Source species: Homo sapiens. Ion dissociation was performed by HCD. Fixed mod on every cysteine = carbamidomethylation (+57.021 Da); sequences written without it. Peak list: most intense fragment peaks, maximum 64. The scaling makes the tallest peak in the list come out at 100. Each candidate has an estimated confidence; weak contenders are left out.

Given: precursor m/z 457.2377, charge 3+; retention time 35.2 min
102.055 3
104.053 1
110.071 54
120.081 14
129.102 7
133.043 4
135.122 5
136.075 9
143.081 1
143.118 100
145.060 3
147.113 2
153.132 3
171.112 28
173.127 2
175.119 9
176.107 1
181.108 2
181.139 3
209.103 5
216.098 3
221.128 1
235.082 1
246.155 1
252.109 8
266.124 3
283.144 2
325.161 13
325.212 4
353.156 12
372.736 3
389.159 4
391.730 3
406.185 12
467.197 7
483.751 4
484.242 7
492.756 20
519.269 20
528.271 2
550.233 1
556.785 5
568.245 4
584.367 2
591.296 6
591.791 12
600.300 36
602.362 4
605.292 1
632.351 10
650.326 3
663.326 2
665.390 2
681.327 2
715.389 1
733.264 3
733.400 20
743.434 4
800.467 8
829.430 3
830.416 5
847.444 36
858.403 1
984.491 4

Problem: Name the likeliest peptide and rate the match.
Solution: AVSGAHNTIICAR
Chance of being right: 0.99
Other contenders: -

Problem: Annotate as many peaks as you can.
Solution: imm. H 110.07, imm. C(cam) 133.04, a2 143.12, SG internal 145.06, b2 171.11, y1 175.12, AH-CO internal 181.11, AH internal 209.10, NT internal 216.10, y2 246.16, HN internal 252.11, GAH internal 266.12, HNT internal 353.16, y3-NH3 389.16, y3 406.19, y8-H2O++ 483.75, y8-NH3++ 484.24, y8++ 492.76, y4 519.27, y9++ 528.27, y10++ 556.79, y11-H2O++ 591.30, y11-NH3++ 591.79, y11++ 600.30, y5 632.35, y6-H2O 715.39, y6 733.40, y7-H2O 829.43, y7-NH3 830.42, y7 847.44, y8 984.49

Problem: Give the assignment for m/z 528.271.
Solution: Assignment for m/z 528.271: y9++, i.e. the last 9 residues (AHNTIICAR), charge 2+.

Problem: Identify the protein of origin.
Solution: ATP-citrate synthase (ACLY, P53396), residues 903 to 915.

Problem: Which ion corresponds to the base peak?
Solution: Ion: a2. m/z: 143.118. Corresponds to the first 2 residues (AV), charge 1+, minus CO.